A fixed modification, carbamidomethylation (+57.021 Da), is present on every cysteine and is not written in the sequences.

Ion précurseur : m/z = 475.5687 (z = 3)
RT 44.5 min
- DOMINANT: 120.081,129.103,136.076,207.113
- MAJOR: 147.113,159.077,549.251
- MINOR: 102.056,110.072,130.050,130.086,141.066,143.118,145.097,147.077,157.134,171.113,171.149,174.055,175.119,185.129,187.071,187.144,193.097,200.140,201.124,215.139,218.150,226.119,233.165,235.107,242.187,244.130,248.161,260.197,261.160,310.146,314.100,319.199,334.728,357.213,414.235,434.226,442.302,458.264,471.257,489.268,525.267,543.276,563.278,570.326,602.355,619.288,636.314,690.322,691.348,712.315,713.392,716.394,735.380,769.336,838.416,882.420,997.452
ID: DALKDIGYDDTAK (near certain)
Elemental formula: C61H97N15O24
Calculated monoisotopic mass: 1423.6831 Da
Intensity explained: 47%
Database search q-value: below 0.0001
Source protein: S-adenosylmethionine synthase (SAMS1, D7FN56)
Residues: 82-94
Neutral mass: 1423.684 Da
Residues the ladder does not order: D1-A2
Peak assignments: 147.113 = y1, 218.150 = y2, 319.199 = y3, 434.226 = y4, 549.251 = y5, 712.315 = y6, 769.336 = y7, 882.420 = y8, 997.452 = y9, 563.278 = y10++, 187.071 = b2, 543.276 = b5, 713.392 = b7, 129.103 = y1-H2O, 130.086 = y1-NH3, 200.140 = y2-H2O, 201.124 = y2-NH3, 525.267 = b5-H2O, 159.077 = a2, 357.213 = internal LKD, 414.235 = internal KDIG, 136.076 = imm. Y

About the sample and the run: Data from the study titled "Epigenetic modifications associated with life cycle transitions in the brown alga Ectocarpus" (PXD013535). In terms of species, the sample is from Ectocarpus siliculosus. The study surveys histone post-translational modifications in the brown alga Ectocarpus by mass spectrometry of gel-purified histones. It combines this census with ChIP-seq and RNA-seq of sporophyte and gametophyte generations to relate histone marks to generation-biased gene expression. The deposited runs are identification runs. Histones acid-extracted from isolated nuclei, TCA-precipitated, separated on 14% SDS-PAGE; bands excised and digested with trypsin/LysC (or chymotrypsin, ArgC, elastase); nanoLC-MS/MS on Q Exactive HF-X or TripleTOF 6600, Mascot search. Sample conditions: strain: Ec32; material: histones from isolated nuclei; extract: acid-extracted histones, SDS-PAGE gel band, protease digest. Digestion enzyme: trypsin. Peptides were fragmented with HCD and the spectra were recorded on Q Exactive HF-X.